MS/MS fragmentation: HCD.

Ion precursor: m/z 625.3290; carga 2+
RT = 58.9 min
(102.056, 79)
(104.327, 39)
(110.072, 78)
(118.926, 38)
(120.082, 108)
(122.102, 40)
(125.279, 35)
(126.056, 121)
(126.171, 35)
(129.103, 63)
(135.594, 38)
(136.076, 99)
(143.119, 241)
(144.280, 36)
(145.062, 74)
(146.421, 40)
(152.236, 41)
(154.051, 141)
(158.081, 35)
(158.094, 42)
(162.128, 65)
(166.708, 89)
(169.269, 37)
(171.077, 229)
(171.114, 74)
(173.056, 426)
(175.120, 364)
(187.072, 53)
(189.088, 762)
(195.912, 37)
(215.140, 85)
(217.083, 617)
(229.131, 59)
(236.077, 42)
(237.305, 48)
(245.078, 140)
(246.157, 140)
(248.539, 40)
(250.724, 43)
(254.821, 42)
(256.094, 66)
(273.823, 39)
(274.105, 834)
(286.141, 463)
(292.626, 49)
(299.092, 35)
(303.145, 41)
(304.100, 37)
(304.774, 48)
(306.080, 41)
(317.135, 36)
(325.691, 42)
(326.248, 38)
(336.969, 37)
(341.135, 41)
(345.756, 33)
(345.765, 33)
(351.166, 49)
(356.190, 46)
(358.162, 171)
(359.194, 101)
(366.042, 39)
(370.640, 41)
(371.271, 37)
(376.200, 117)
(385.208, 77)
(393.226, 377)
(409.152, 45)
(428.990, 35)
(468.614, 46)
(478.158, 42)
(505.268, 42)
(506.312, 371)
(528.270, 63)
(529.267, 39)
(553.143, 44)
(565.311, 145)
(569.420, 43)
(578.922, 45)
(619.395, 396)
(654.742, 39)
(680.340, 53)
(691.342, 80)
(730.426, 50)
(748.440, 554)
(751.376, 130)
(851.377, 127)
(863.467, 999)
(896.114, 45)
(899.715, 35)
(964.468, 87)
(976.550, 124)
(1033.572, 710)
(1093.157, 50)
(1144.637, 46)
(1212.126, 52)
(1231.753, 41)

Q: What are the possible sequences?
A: SEGLDELIFAR [99%]

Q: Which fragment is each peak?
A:
863.467,y7
274.105,b3
189.088,a2
1033.572,y9
217.083,b2
748.440,y6
286.141,int(GLD)
619.395,y5
393.226,y3
506.312,y4
175.120,y1
143.119,int(GL-CO)
358.162,int(LDE)
246.157,y2
245.078,int(DE)
976.550,y8
376.200,y3-NH3
120.082,imm(F)
102.056,imm(E)
171.114,int(GL)
256.094,b3-H2O
229.131,y2-NH3
187.072,int(EG)
730.426,y6-H2O
158.094,y1-NH3

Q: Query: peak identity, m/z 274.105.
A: The identity of the m/z 274.105 peak is b3: the first 3 residues (SEG), charge 1+.